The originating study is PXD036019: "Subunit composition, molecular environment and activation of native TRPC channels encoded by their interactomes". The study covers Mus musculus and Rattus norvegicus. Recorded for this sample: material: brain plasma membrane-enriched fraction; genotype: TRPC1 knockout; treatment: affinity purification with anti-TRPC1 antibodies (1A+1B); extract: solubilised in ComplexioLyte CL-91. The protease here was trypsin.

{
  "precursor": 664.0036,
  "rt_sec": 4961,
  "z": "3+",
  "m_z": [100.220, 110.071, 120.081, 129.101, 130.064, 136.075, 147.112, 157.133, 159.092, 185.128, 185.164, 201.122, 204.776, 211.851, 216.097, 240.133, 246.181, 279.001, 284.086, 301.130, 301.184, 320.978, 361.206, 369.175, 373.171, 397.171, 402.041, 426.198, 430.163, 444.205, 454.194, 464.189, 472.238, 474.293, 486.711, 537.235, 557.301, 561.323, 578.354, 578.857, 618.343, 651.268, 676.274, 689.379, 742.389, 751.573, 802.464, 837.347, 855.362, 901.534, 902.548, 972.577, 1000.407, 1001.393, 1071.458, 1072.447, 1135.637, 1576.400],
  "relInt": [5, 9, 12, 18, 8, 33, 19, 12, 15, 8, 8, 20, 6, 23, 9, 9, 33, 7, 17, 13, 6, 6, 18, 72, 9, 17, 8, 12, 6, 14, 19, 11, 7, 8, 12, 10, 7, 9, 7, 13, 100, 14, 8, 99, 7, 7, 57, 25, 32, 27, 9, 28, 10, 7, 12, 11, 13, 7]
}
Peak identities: y1 +K at 147.112, y2 +V at 246.181, y3 +D at 361.206, y4 +L at 474.293, y5 +S at 561.323, y6 +G at 618.343, y7 +A at 689.379, y8 +L at 802.464, y9 +V at 901.534, y10 +A at 972.577, y11 +Y at 1135.637, b3 +[-17.0265]-QGD at 284.086, b4 +I at 397.171, b5 +G at 454.194, b8 +TNW at 855.362, y1-H2O at 129.101, b6-H2O at 537.235, b7-H2O at 651.268, b8-H2O at 837.347, b9-H2O at 1000.407, b9-NH3 at 1001.393, b10-H2O at 1071.458, b10-NH3 at 1072.447, a4 at 369.175, a5 at 426.198, internal LA-CO at 157.133, internal LA at 185.128, internal SL at 201.122, internal TN at 216.097, internal NW at 301.130, internal GSLD at 373.171, internal NWY at 464.189, imm. Y at 136.075, imm. W at 159.092, y9 isotope at 902.548
Putative peptide: [-17.0265]-QGDIGTNWYAVLAGSLDVK (99%)
PTMs: cyclisation to pyroglutamate on the N-terminus | Elemental formula: C90H136N22O29 | Calculated mass: 1988.9844 Da | Precursor error: +2.3 ppm | Bonds covered: 14 of 18